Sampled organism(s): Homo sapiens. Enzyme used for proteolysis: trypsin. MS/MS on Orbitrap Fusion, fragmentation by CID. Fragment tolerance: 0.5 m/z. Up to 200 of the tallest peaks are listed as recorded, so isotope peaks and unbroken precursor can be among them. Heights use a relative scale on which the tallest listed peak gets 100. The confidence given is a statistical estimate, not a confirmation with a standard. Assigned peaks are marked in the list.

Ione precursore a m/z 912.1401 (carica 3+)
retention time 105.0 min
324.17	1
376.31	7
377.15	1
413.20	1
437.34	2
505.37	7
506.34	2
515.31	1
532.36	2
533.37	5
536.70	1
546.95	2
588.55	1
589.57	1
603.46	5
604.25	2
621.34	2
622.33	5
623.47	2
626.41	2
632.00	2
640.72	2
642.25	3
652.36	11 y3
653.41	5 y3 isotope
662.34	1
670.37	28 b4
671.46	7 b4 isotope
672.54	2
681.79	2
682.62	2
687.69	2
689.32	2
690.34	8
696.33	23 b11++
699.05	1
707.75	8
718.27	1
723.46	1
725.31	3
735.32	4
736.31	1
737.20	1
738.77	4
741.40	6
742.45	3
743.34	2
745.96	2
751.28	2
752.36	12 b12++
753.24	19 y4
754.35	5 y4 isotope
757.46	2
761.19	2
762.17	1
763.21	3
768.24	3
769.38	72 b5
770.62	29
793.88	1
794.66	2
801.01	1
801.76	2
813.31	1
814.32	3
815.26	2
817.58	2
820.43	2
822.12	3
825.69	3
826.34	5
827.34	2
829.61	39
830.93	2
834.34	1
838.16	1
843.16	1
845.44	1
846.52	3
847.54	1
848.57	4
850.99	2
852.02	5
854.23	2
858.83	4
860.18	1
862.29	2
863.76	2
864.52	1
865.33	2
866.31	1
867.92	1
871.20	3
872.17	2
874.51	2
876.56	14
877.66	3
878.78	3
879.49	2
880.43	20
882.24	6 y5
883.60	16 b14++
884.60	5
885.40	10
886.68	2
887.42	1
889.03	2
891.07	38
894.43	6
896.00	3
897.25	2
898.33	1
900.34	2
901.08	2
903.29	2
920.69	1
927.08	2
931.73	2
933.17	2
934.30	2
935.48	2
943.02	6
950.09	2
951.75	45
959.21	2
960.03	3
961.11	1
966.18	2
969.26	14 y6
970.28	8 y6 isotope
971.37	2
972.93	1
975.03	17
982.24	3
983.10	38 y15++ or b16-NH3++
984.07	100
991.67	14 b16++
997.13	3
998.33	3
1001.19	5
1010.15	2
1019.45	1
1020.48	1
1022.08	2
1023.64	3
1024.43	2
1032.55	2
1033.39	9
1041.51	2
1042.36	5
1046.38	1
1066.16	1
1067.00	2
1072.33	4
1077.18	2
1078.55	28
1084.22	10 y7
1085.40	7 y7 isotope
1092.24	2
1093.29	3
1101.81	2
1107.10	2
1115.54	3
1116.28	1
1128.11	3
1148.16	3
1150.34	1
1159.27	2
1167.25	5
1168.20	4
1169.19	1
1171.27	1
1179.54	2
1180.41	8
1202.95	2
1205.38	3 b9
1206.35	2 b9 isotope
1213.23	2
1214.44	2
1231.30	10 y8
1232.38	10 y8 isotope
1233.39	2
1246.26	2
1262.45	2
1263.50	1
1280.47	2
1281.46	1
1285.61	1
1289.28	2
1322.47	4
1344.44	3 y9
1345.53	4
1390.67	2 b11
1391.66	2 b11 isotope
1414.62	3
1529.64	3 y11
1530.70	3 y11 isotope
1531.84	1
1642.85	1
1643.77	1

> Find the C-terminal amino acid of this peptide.
Lysine, K.

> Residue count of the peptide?
20 residues.

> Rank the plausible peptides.
[TMT6plex]-TTTHVPPELGQIM[Oxidation]DSETFEK[TMT6plex] (firm)

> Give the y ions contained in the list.
y3, y4, y5, y6, y7, y8, y9 and y11.

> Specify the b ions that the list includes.
b4, b5, b9, b11, b12, b14 and b16.